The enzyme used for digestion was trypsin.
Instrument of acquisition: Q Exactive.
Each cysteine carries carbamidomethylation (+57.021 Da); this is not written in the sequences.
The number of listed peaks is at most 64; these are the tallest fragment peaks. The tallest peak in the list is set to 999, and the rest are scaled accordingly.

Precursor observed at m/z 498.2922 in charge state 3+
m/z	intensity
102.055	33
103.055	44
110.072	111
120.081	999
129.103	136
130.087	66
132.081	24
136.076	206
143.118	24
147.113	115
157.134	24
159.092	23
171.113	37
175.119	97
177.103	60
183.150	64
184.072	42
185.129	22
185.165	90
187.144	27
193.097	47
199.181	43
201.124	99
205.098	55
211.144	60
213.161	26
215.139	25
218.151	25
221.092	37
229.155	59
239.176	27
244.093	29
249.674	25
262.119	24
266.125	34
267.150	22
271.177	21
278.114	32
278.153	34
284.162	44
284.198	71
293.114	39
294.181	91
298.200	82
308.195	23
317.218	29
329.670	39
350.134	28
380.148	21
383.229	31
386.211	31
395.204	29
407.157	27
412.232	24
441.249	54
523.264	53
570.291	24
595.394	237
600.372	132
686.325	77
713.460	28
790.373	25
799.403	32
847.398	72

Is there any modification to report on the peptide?
The answer is no.

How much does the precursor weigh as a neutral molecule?
M = (m/z − 1.00728) × 3 = 1491.855 Da.

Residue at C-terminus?
The residue is arginine (R).

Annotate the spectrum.
110.072,imm H
136.076,imm Y
175.119,y1
249.674,y4^2
271.177,y2-NH3
294.181,internal-VPP
298.200,y5^2
308.195,internal-PPL
395.204,b4
523.264,b5
595.394,y5
686.325,b6
799.403,b7

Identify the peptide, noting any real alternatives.
ASVHQYLVPPLLR (99%)